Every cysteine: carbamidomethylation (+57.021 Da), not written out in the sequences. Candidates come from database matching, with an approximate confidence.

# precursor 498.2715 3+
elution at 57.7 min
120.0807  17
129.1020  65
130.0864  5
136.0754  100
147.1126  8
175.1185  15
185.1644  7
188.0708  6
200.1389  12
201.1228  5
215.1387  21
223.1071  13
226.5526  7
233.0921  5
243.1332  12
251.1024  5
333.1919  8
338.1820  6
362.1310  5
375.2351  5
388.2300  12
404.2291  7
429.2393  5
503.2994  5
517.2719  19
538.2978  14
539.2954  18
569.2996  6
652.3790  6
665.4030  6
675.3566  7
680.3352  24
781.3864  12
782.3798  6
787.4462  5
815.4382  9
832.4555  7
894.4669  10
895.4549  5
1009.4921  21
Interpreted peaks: y1 +R (175.1185); y3 +NV (388.2300); y4 +E (517.2719); y5 +Y (680.3352); y6 +T (781.3864); y7 +L (894.4669); y8 +D (1009.4921); y9++ +K (569.2996); b2 +IE (243.1332); a2 (215.1387); immonium Y (136.0754)
Best hit: IELKDLTYENVR, 99%
Mods: none
Elemental formula: C66H109N17O22
Precursor mass error: -0.4 ppm
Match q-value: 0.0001
Taxon: Fervidobacterium pennivorans
Observed mass: 1491.793 Da
Stretches of unproven order: I1-E2, N10-V11

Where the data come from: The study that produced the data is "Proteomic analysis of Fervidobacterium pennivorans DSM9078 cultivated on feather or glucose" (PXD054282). Source organism: Fervidobacterium pennivorans DSM 9078. Proteins were extracted by bead-beating, briefly run into SDS-PAGE as a single band, alkylated and digested with trypsin. Peptides were analysed on an Orbitrap Exploris 480 in data-dependent mode and quantified by spectral counting. The proteins underwent trypsin digestion. The measurements were made on Orbitrap Exploris 480.